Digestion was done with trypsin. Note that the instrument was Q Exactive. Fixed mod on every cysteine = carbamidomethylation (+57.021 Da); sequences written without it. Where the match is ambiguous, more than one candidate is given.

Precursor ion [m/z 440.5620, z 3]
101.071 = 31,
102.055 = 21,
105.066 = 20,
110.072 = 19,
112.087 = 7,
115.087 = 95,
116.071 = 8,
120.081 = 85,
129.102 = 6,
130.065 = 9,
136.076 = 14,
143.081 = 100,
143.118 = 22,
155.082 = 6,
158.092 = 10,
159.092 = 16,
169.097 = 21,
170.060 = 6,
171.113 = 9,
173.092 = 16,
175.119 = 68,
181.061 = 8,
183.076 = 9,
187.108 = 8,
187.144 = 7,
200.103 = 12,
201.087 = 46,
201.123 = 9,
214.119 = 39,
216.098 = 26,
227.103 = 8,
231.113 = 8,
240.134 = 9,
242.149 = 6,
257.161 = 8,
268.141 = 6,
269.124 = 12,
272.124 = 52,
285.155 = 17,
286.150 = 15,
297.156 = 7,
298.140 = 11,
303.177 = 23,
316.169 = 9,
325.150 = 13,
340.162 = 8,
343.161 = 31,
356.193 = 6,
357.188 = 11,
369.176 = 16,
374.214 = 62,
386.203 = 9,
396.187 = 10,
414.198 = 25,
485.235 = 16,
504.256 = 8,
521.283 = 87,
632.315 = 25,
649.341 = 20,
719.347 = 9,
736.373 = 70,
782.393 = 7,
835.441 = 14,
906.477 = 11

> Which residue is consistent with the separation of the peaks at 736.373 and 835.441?
With a residue mass of 99.068, valine (V) matches the gap of 99.068.

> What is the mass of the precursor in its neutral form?
Subtract 1.00728 from the m/z and multiply the result by 3: 1318.664 Da.

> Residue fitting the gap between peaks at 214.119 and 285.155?
The gap comes to 71.036. The residue that fits is alanine (A), residue mass 71.037.

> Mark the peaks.
175.12 y(1) +R
303.18 y(2) +Q
374.21 y(3) +A
521.28 y(4) +F
649.34 y(5) +Q
736.37 y(6) +S
835.44 y(7) +V
906.48 y(8) +A
143.08 b(2) +AA
214.12 b(3) +A
285.16 b(4) +A
414.20 b(5) +E
485.24 b(6) +A
158.09 y(1)-NH3
286.15 y(2)-NH3
357.19 y(3)-NH3
504.26 y(4)-NH3
632.32 y(5)-NH3
719.35 y(6)-NH3
396.19 b(5)-H2O
115.09 a(2)
257.16 a(4)
386.20 a(5)
143.12 internal AV-CO
169.10 internal VS-H2O
171.11 internal AV
173.09 internal AE-CO
183.08 internal AE-H2O
187.11 internal VS
200.10 internal AQ
201.09 internal AE
216.10 internal SQ
272.12 internal AAE
343.16 internal AAAE
101.07 immonium Q
102.06 immonium E
112.09 immonium R-NH3
120.08 immonium F

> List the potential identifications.
AAAAEAVSQFAQR
Probability: 0.99

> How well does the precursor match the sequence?
Using the theoretical m/z of 440.5616, one obtains an error of +0.9 ppm.

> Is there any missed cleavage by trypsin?
Zero missed sites.

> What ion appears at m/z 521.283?
That peak, m/z 521.283, is y(4): the last 4 residues (FAQR), charge 1+.

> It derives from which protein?
non-specific serine/threonine protein kinase (Synpcc7942_1121, Q31P68), residues 188 to 200; number of other genes with the same peptide: 1.